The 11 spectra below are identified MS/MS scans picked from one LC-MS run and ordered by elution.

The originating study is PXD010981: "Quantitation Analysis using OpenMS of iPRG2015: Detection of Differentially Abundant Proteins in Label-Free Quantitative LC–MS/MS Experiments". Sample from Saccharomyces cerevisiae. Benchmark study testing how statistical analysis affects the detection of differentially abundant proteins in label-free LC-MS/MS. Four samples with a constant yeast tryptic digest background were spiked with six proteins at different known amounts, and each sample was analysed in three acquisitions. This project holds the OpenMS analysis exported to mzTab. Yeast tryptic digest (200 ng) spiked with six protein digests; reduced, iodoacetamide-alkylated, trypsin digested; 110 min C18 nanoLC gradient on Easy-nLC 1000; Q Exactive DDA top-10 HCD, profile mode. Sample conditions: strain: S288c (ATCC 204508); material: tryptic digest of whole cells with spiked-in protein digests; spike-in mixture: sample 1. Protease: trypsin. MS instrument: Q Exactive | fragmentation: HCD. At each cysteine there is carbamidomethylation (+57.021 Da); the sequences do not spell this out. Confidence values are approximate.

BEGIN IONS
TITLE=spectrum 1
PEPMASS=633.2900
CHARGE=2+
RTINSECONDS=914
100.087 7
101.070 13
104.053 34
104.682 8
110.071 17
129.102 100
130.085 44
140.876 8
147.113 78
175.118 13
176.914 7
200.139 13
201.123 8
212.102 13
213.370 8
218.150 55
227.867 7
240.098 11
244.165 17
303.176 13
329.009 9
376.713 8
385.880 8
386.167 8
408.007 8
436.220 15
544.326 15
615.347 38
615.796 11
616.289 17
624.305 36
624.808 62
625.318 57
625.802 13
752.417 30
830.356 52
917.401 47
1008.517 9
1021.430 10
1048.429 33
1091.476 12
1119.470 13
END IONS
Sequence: VSRENEDSMAK
Reliability: 0.90
Mods: none
Share of listed intensity explained: 51%
Annotated peaks:
M immonium	104.053
y1-H2O	129.102
y1-NH3	130.085
y1	147.113
y2-H2O	200.139
y2-NH3	201.123
y2	218.150
y4	436.220
b7	830.356
b8	917.401
b9	1048.429
a10	1091.476
b10	1119.470

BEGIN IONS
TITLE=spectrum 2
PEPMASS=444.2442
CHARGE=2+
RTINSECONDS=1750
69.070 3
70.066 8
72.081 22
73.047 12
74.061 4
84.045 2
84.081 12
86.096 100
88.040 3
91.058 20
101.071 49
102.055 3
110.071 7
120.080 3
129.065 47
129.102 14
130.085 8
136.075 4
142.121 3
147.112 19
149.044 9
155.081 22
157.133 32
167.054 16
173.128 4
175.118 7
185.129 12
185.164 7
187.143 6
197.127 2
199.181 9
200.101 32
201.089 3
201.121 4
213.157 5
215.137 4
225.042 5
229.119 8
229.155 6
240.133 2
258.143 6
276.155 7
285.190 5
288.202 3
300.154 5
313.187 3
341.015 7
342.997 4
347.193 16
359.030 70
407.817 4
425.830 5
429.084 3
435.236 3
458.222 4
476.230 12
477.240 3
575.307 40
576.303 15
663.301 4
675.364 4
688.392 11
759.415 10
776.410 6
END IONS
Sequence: GAAIVEAEK
Reliability: 0.99
Mods: none
Share of listed intensity explained: 63%
Annotated peaks:
V immonium	72.081
E-H2O immonium	84.045
K-NH3 immonium	84.081
L/I immonium	86.096
a2	101.071
E immonium	102.055
b2	129.065
y1-H2O	129.102
y1-NH3	130.085
y1	147.112
int(AI-CO)	157.133
int(AI)	185.129
int(IV-CO)	185.164
b3	200.101
int(IV)	213.157
int(VE)	229.119
y2-H2O	258.143
y2	276.155
a4	285.190
int(VEA)	300.154
b4	313.187
y3	347.193
parent-H2O++	435.236
y4-H2O	458.222
y4	476.230
y5	575.307
y6	688.392
y7	759.415

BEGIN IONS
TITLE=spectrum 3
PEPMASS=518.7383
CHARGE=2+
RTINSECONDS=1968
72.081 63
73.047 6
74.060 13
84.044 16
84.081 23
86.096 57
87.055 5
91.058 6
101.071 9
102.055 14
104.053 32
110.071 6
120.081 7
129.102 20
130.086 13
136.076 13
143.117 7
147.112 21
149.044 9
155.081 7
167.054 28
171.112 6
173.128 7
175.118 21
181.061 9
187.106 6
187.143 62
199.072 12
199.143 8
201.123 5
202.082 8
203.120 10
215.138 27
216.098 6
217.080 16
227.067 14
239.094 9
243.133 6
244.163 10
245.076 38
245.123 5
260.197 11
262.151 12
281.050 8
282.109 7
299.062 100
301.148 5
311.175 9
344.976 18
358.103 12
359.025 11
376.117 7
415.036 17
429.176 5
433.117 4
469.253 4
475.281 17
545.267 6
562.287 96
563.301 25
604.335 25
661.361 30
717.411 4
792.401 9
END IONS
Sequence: EDMVSNVSR
Reliability: 0.99
Mods: none
Share of listed intensity explained: 36%
Annotated peaks:
V immonium	72.081
E-H2O immonium	84.044
N immonium	87.055
a1	102.055
M immonium	104.053
y1	175.118
a2	217.080
b2-H2O	227.067
b2	245.076
y2-NH3	245.123
y2	262.151
int(VSN)	301.148
b3-H2O	358.103
b3	376.117
y5-NH3	545.267
y5	562.287
y6	661.361
y7	792.401

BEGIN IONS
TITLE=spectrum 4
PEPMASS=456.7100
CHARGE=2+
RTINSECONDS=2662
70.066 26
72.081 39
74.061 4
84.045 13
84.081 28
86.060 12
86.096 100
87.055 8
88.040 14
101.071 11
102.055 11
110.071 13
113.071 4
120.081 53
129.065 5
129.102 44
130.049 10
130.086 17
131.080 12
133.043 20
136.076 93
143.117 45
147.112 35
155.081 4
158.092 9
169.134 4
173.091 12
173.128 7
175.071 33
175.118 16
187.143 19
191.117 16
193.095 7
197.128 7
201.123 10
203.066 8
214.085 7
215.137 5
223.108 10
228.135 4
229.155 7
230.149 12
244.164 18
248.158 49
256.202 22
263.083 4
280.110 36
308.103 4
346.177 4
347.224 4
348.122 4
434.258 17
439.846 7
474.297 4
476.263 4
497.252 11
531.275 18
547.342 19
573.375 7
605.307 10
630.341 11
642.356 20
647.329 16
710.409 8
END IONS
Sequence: CFEIDTK
Reliability: 0.95
Mods: only the fixed ones
Share of listed intensity explained: 41%
Annotated peaks:
E-H2O immonium	84.045
K-NH3 immonium	84.081
L/I immonium	86.096
D immonium	88.040
E immonium	102.055
F immonium	120.081
y1-H2O	129.102
y1-NH3	130.086
a1	133.043
y1	147.112
y2-H2O	230.149
y2	248.158
a2	280.110
b2	308.103
y4	476.263
y5	605.307

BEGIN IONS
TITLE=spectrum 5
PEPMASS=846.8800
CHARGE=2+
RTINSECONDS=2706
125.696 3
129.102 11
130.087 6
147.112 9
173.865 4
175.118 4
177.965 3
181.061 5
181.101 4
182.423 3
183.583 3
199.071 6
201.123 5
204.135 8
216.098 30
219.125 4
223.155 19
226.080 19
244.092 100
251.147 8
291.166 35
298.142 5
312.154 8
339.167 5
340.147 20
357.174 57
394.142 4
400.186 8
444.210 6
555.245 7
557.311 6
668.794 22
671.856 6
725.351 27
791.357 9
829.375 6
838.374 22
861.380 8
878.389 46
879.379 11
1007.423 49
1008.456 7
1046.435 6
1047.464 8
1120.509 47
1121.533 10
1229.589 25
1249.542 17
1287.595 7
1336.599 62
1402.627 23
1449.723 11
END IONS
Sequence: NELSELESNRDDSGK
Reliability: 0.90
Mods: none
Share of listed intensity explained: 78%
Annotated peaks:
y1-H2O	129.102
y1-NH3	130.087
y1	147.112
int(LS)	201.123
y2	204.135
a2	216.098
b2-H2O	226.080
b2	244.092
y3	291.166
b3-H2O	339.167
b3-NH3	340.147
b3	357.174
b4	444.210
b5-H2O	555.245
y12++	668.794
y13++	725.351
y7	791.357
parent-NH3++	838.374
y8-NH3	861.380
y8	878.389
y9	1007.423
y10	1120.509
y11	1249.542
b11	1287.595
y12	1336.599
b12	1402.627

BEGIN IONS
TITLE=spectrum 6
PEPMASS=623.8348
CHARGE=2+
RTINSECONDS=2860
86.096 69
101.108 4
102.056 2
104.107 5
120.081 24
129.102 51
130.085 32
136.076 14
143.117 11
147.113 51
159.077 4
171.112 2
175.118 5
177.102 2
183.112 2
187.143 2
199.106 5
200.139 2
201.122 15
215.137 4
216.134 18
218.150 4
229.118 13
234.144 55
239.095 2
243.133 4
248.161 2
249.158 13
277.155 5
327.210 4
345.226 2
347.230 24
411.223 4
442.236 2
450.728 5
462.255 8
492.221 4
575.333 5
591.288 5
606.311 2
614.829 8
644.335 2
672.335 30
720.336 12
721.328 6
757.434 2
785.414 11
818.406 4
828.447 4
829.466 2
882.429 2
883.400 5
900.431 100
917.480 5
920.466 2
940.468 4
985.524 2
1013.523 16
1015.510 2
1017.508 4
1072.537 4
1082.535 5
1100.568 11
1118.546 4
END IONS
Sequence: GLRDTEIDLSK
Reliability: 0.99
Mods: none
Share of listed intensity explained: 78%
Annotated peaks:
L/I immonium	86.096
K immonium	101.108
E immonium	102.056
y1-H2O	129.102
y1-NH3	130.085
a2	143.117
y1	147.113
b2	171.112
int(LS-H2O)	183.112
int(LS)	201.122
int(EI-CO)	215.137
y2-H2O	216.134
int(ID)	229.118
y2	234.144
int(EI)	243.133
b3	327.210
y3	347.230
b4	442.236
b8++	450.728
y4	462.255
y5	575.333
parent-H2O++	614.829
a6	644.335
b6	672.335
b7	785.414
b8-H2O	882.429
b8-NH3	883.400
b8	900.431
y8	920.466
a9	985.524
b9	1013.523
b10-H2O	1082.535
b10	1100.568

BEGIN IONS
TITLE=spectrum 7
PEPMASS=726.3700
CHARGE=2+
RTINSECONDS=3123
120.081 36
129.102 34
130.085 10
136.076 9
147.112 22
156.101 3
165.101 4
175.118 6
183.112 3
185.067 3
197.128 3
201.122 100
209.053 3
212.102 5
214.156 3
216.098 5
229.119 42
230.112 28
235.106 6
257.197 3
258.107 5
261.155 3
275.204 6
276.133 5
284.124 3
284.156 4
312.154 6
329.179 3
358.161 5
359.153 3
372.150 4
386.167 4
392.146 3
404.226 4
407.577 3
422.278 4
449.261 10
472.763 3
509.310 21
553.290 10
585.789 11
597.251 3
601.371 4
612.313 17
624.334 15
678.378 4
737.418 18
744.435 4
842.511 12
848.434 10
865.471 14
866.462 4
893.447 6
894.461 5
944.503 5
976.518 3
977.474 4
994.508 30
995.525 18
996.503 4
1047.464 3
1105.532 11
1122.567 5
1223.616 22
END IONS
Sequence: DITQEQIDSFKK
Reliability: 0.99
Mods: none
Share of listed intensity explained: 74%
Annotated peaks:
F immonium	120.081
y1-H2O	129.102
y1-NH3	130.085
y1	147.112
a2	201.122
int(TQ-H2O)	212.102
b2	229.119
int(TQ)	230.112
int(SF)	235.106
y2-H2O	257.197
int(QE)	258.107
y2	275.204
b3-H2O	312.154
int(TQE)	359.153
int(QEQ)	386.167
y3	422.278
y4	509.310
y9-NH3++	553.290
y10++	612.313
y5	624.334
y6	737.418
y7-NH3	848.434
y7	865.471
y8-H2O	976.518
y8-NH3	977.474
y8	994.508
y9-NH3	1105.532
y9	1122.567
y10	1223.616

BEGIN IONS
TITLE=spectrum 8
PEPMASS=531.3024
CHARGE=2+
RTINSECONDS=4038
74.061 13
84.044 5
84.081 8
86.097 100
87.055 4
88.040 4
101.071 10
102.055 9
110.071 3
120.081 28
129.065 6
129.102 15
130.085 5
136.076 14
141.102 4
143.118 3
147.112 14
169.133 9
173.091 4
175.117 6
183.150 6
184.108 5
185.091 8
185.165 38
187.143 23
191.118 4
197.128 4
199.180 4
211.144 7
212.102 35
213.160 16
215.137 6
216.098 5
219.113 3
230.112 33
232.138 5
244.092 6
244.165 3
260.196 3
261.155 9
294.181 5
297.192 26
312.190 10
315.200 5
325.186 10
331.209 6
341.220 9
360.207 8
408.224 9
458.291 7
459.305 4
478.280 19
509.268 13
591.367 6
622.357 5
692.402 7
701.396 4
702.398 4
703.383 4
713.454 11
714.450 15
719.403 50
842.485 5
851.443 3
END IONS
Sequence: GATIPLTFNK
Reliability: 0.99
Mods: none
Share of listed intensity explained: 60%
Annotated peaks:
T immonium	74.061
K-NH3 immonium	84.081
L/I immonium	86.097
N immonium	87.055
a2	101.071
F immonium	120.081
b2	129.065
y1-H2O	129.102
y1-NH3	130.085
y1	147.112
int(AT)	173.091
int(IP-CO)	183.150
int(TI-CO)	187.143
int(TI-H2O)	197.128
int(IP)	211.144
b3-H2O	212.102
int(TI)	215.137
b3	230.112
y2	261.155
int(TIP-H2O)	294.181
int(TIP)	312.190
b4-H2O	325.186
y6++	360.207
y3	408.224
y4	509.268
y5	622.357
y6-H2O	701.396
y6	719.403

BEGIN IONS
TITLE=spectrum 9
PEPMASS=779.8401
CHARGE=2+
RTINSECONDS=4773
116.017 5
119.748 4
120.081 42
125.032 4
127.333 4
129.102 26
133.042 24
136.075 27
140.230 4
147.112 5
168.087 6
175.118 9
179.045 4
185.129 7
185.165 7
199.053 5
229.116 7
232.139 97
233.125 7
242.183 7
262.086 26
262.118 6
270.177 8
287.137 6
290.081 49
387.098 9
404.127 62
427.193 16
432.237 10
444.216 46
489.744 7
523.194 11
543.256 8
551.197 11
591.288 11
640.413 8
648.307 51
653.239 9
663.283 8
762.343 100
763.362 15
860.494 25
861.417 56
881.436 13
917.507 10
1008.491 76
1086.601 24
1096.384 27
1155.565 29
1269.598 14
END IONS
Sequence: CENFFVNGFPDGR
Reliability: 0.99
Mods: only the fixed ones
Share of listed intensity explained: 71%
Annotated peaks:
F immonium	120.081
a1	133.042
y1	175.118
y2	232.139
a2	262.086
int(NF)	262.118
b2	290.081
b3-NH3	387.098
b3	404.127
y4-NH3	427.193
y4	444.216
a4	523.194
b4	551.197
y5	591.288
y6	648.307
y7	762.343
y8	861.417
y9	1008.491
y10	1155.565
y11	1269.598

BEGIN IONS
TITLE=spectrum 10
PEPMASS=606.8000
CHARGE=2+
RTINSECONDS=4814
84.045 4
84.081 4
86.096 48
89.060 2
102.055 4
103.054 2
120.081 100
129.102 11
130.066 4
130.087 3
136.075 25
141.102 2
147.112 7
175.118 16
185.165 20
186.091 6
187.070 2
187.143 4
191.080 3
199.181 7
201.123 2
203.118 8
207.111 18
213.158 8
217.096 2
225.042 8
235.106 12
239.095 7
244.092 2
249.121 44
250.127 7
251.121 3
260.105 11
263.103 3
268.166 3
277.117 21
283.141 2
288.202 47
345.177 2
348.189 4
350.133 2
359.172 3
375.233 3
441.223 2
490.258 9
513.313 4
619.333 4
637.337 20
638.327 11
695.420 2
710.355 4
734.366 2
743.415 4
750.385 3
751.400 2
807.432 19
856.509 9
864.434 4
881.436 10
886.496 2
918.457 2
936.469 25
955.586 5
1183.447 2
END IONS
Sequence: FEEGIFSDLR
Reliability: 0.99
Mods: none
Share of listed intensity explained: 59%
Annotated peaks:
E-H2O immonium	84.045
L/I immonium	86.096
E immonium	102.055
F immonium	120.081
y1	175.118
int(EG)	187.070
int(FS-CO)	207.111
int(FS-H2O)	217.096
int(FS)	235.106
a2	249.121
b2	277.117
y2	288.202
int(IFS)	348.189
int(FSD)	350.133
y4	490.258
y7	807.432
y8-H2O	918.457
y8	936.469

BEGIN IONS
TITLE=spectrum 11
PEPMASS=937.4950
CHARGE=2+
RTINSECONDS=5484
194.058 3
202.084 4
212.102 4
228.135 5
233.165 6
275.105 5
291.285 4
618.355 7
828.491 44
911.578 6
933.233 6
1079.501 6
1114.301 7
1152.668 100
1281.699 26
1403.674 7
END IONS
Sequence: IFNSMEPNLPIGTTLAR
Reliability: 0.90
Mods: none
Share of listed intensity explained: 82%
Annotated peaks:
int(NS)	202.084
int(PN)	212.102
int(NL)	228.135
a2	233.165
y6	618.355
y8	828.491
y11	1152.668
y12	1281.699